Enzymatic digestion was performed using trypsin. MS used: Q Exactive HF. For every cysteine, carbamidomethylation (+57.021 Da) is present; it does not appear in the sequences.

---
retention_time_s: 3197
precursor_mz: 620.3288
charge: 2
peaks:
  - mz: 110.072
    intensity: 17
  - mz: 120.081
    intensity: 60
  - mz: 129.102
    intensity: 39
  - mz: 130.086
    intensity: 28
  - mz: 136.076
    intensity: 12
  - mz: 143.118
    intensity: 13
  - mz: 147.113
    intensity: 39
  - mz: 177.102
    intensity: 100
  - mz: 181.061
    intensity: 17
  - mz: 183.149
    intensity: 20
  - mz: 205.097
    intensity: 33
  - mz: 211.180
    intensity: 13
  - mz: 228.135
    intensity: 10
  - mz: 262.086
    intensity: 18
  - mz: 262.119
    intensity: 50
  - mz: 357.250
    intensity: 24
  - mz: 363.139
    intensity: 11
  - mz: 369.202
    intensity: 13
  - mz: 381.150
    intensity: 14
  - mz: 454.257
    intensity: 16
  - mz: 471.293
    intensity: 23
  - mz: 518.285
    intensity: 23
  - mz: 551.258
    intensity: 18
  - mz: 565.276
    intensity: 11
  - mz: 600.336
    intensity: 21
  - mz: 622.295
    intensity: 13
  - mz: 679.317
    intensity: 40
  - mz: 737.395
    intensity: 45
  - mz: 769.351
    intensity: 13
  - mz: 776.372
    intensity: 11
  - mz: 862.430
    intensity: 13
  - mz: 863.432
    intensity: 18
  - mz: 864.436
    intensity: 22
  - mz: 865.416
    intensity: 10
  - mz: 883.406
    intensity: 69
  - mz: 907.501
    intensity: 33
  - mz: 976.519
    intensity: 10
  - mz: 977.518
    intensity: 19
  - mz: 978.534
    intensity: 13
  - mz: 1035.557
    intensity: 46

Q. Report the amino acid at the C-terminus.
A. Lysine [K].

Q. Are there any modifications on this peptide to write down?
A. No.

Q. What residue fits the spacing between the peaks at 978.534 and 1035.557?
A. They sit 57.023 apart, and that matches glycine (G) (residue mass 57.021).

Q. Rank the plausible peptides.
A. GFGAGLHENPIK
Probability correct: 99%
Not ruled out: none in contention

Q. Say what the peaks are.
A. H immonium 110.072, F immonium 120.081, y1-H2O+ 129.102, y1-NH3+ 130.086, y1+ 147.113, a2+ 177.102, b2+ 205.097, b3+ 262.119, y3+ 357.250, internal HEN-H2O 363.139, y6++ 369.202, internal HEN 381.150, y8++ 454.257, y4+ 471.293, y10++ 518.285, y5+ 600.336, y6+ 737.395, b9+ 883.406, y8+ 907.501, y9+ 978.534, y10+ 1035.557